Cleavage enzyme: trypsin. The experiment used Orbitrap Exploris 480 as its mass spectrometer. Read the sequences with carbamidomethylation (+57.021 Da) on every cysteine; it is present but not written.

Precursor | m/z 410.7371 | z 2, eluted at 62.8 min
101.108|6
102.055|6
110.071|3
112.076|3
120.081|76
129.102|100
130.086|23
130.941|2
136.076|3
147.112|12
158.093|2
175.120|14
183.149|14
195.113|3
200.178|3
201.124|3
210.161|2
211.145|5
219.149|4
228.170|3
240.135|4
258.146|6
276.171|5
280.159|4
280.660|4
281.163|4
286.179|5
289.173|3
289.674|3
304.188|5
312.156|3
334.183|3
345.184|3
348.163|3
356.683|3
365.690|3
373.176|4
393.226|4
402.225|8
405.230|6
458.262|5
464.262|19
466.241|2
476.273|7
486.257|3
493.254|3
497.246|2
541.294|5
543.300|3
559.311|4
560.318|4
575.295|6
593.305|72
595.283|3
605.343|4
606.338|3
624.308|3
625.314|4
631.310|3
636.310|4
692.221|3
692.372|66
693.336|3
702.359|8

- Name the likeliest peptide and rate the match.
  KVEAFAR [confident]

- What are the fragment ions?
  120.081 (imm F), 593.305 (y5), 692.372 (y6), 464.262 (y4), 175.120 (y1), 402.225 (precursor-NH3^2+), 575.295 (y5-H2O), 102.055 (imm E), 101.108 (a1), 211.145 (b2-NH3), 393.226 (y3), 200.178 (a2), 228.170 (b2), 210.161 (b2-H2O), 158.093 (y1-NH3)

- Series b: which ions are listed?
  b2.

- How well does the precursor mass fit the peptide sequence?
  Expected m/z 410.7374; deviation -0.8 ppm.

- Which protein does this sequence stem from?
  Protein PET122, mitochondrial (PET122, P10355), residues 129 to 135.

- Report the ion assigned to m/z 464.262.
  m/z 464.262 is labelled y4, which refers to the last 4 residues (AFAR), charge 1+.